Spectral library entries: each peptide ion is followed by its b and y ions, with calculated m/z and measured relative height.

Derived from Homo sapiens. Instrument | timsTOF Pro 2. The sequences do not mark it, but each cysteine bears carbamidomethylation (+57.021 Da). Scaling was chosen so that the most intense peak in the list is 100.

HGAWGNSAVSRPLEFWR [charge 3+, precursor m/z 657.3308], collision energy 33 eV
266.125, 71 = b3
312.138, 17 = b6++
355.654, 77 = b7++
452.204, 52 = b4
508.267, 39 = y3
562.273, 38 = b11++
623.268, 92 = b6
637.309, 58 = y4
667.342, 91 = b13++
674.362, 39 = y11++
731.383, 64 = y12++
731.863, 48 = b14++
750.393, 15 = y5
759.894, 100 = y13++
781.338, 70 = b8
847.446, 32 = y6
852.934, 68 = y14++
888.452, 67 = y15++
916.963, 74 = y16++
1518.781, 80 = y13

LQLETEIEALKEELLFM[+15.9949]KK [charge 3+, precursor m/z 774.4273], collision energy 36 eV
242.150, 36 = b2
355.234, 54 = b3
422.243, 37 = y3
484.277, 45 = b4
527.286, 15 = y8++
569.312, 16 = y4
585.324, 16 = b5
647.876, 96 = y10++
682.396, 40 = y5
747.915, 79 = y12++
795.480, 55 = y6
868.979, 19 = y14++
919.503, 85 = y15++
924.522, 15 = y7
984.024, 100 = y16++
1027.531, 16 = b9
1040.566, 61 = y17++
1053.565, 42 = y8
1181.660, 75 = y9
1294.744, 55 = y10
1365.781, 67 = y11

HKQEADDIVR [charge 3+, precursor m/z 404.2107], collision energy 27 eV
262.135, 20 = b4++
266.161, 18 = b2
274.187, 48 = y2
297.653, 5 = b5++
355.167, 22 = b6++
387.271, 100 = y3
394.220, 18 = b3
412.680, 33 = b7++
502.298, 85 = y4
523.262, 11 = b4
594.299, 23 = b5
617.325, 64 = y5
688.362, 23 = y6
709.326, 29 = b6
817.405, 25 = y7

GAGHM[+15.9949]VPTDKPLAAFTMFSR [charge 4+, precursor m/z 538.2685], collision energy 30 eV
323.146, 36 = b4
384.179, 28 = b8++
409.219, 96 = y3
470.182, 83 = b5
505.740, 41 = b10++
540.260, 100 = y4
569.250, 68 = b6
641.308, 56 = y5
681.845, 14 = b14++
755.380, 32 = b15++
788.376, 43 = y6
1140.587, 63 = y10

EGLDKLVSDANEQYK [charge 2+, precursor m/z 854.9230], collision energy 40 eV
415.182, 36 = b4
543.277, 36 = b5
656.361, 100 = b6
755.430, 18 = b7
867.384, 30 = y7
954.416, 17 = y8
957.489, 17 = b9
1053.485, 76 = y9
1166.569, 53 = y10
1294.664, 17 = y11
1399.670, 76 = b13

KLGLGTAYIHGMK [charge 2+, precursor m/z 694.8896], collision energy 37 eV
278.153, 80 = y2
299.208, 60 = b3
335.175, 55 = y3
472.234, 100 = y4
585.318, 64 = y5
748.381, 61 = y6
819.418, 52 = y7
977.487, 97 = y9
1054.604, 11 = b10
1090.571, 42 = y10
1147.593, 13 = y11
1260.677, 48 = y12

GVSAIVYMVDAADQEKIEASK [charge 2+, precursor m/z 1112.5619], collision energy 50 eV
428.250, 100 = b5
434.225, 69 = y4
547.309, 38 = y5
1304.633, 15 = y12
1403.701, 32 = y13
1697.805, 28 = y15

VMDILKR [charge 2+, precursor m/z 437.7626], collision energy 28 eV
231.116, 3 = b2
303.214, 8 = y2
346.143, 7 = b3
416.298, 24 = y3
459.227, 1 = b4
529.382, 32 = y4
644.409, 100 = y5
700.406, 4 = b6
775.449, 22 = y6

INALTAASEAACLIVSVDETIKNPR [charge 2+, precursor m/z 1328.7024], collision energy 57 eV
386.215, 44 = y3
627.394, 30 = y5
655.377, 73 = b7
728.441, 53 = y6
742.409, 14 = b8
857.484, 41 = y7
871.452, 29 = b9
1013.526, 100 = b11
1158.611, 66 = y10
1257.680, 13 = y11
1370.764, 28 = y12
1399.725, 49 = b14
1483.848, 56 = y13
1643.879, 33 = y14

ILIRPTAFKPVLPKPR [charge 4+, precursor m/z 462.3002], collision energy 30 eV
227.175, 20 = b2
272.172, 31 = y2
305.705, 20 = y5++
400.267, 31 = y3
456.787, 30 = b8++
467.813, 17 = y8++
497.319, 100 = y4
569.361, 7 = b10++
610.404, 54 = y5
709.472, 38 = y6
806.525, 27 = y7
934.620, 29 = y8

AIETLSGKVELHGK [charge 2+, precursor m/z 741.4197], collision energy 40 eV
314.171, 86 = b3
341.193, 77 = y3
583.320, 63 = y5
867.505, 94 = y8
954.537, 34 = y9
1067.621, 100 = y10
1141.646, 29 = b11
1278.705, 100 = b12
1297.711, 31 = y12

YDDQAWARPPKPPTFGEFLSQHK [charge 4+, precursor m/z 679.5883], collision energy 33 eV
279.098, 40 = b2
284.172, 27 = y2
394.124, 23 = b3
444.732, 59 = y7++
499.262, 33 = y4
593.220, 11 = b5
612.346, 49 = y5
645.828, 76 = y11++
694.354, 92 = y12++
758.401, 24 = y13++
759.415, 48 = y6
779.299, 80 = b6
850.337, 23 = b7
888.457, 11 = y7
945.479, 61 = y8
969.023, 65 = y17++
1062.063, 52 = y18++
1097.581, 100 = y19++
1193.595, 33 = y10
1290.648, 15 = y11

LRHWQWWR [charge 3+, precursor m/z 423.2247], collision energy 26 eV
270.192, 74 = b2
297.169, 100 = b4++
361.198, 31 = y2
407.251, 74 = b3
547.278, 80 = y3
577.791, 66 = y7++
593.331, 14 = b4
675.336, 97 = y4
721.389, 34 = b5

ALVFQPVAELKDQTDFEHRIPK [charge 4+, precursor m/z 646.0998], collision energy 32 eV
244.166, 55 = y2
357.250, 47 = y3
463.764, 100 = y7++
635.831, 45 = y10++
650.410, 26 = y5
693.344, 45 = y11++
779.452, 30 = y6
878.455, 23 = y14++
913.973, 51 = y15++
926.521, 70 = y7
955.525, 21 = b9
963.508, 56 = y16++
1012.034, 48 = y17++
1041.548, 36 = y8
1076.063, 45 = y18++
1142.595, 56 = y9
1270.654, 57 = y10
1385.681, 12 = y11
1513.776, 38 = y12
1626.860, 27 = y13